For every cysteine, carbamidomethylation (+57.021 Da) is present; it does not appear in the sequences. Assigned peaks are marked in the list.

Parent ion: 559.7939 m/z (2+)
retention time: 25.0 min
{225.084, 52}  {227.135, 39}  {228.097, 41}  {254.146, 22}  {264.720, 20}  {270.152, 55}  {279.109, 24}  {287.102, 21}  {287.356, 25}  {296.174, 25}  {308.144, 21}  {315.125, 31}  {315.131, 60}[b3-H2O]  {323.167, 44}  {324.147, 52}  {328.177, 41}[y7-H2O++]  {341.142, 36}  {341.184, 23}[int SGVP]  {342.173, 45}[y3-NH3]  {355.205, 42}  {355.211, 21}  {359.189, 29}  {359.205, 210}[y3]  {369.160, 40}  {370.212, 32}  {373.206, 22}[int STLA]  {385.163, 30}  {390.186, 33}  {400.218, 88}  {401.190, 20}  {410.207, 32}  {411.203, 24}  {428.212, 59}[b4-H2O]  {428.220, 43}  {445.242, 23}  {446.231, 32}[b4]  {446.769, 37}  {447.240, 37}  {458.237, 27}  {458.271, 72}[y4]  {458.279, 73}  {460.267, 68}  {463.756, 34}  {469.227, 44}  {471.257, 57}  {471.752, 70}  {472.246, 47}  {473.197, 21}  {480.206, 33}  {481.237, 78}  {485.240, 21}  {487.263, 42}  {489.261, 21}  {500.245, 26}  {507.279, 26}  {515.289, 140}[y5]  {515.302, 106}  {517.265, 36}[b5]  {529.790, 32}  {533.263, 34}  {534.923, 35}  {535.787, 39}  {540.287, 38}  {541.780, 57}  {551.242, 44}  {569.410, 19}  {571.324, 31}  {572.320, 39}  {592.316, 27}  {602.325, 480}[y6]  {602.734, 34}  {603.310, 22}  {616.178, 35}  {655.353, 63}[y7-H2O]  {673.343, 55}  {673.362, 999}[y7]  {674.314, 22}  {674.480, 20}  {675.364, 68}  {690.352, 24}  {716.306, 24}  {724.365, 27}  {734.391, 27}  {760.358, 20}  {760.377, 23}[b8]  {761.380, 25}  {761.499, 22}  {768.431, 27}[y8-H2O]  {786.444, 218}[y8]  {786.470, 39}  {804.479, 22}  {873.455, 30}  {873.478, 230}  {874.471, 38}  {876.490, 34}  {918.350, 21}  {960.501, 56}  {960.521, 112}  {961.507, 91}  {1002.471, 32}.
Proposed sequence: [Carbamyl]-TSTLASGVPSR
Reliability: likely
Alternative assignments: [Carbamyl]-TTSLASGVPSR, unlikely

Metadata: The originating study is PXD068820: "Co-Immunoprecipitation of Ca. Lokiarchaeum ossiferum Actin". Organism: Candidatus Lokiarchaeum ossiferum. Recorded for this sample: material: formaldehyde-crosslinked cell lysate; treatment: anti-Lokiactin antibody pull-down; extract: immunoprecipitation, on-bead digest. The protease used was trypsin. Instrument used: timsTOF HT.